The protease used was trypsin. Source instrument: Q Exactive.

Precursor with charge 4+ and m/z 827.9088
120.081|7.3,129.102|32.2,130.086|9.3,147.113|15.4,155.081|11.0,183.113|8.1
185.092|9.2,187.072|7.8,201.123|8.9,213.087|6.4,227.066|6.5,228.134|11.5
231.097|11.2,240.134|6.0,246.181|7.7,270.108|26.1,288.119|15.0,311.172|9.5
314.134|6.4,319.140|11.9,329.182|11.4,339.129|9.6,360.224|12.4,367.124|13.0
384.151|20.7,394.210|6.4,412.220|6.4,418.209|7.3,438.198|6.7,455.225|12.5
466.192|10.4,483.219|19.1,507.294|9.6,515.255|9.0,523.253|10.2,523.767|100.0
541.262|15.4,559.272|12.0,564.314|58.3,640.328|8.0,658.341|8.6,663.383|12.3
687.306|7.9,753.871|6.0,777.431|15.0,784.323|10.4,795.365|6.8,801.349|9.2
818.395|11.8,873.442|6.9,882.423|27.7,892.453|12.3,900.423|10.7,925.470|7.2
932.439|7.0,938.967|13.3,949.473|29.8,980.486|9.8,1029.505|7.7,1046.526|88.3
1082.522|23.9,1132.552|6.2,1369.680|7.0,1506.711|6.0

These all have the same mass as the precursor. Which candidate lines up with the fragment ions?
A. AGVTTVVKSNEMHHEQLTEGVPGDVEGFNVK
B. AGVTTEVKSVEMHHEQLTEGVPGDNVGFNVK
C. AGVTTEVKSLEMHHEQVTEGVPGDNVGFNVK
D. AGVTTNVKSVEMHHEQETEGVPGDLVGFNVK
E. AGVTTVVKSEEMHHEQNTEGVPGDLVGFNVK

Choose B, AGVTTEVKSVEMHHEQLTEGVPGDNVGFNVK.

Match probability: 99%
Marked peaks: 523.77 [y10++], 1046.53 [y10], 564.31 [y5], 129.10 [y1-H2O], 949.47 [y9], 882.42 [b16++], 270.11 [int PGD], 1082.52 [b20++], 384.15 [int PGDN], 483.22 [int PGDNV], 541.26 [b6-H2O], 147.11 [y1], 777.43 [y7], 288.12 [int TEG], 938.97 [b17++], 360.22 [y3], 663.38 [y6], 892.45 [y8], 559.27 [b6], 319.14 [int GFN], 818.40 [b15++], 228.13 [b3], 329.18 [b4], 231.10 [int TE], 155.08 [int PG], 980.49 [b18-H2O++], 507.29 [y4], 311.17 [b4-H2O], 130.09 [y1-NH3], 515.26 [y10-NH3++], 201.12 [int VT], 658.34 [b7], 183.11 [int VT-H2O], 640.33 [b7-H2O], 187.07 [int EG], 246.18 [y2], 1029.51 [y10-NH3], 418.21 [int NVGF], 120.08 [imm(F)], 932.44 [y9-NH3], 1369.68 [b13], 412.22 [b5-H2O], 213.09 [int TE-H2O], 753.87 [b14++]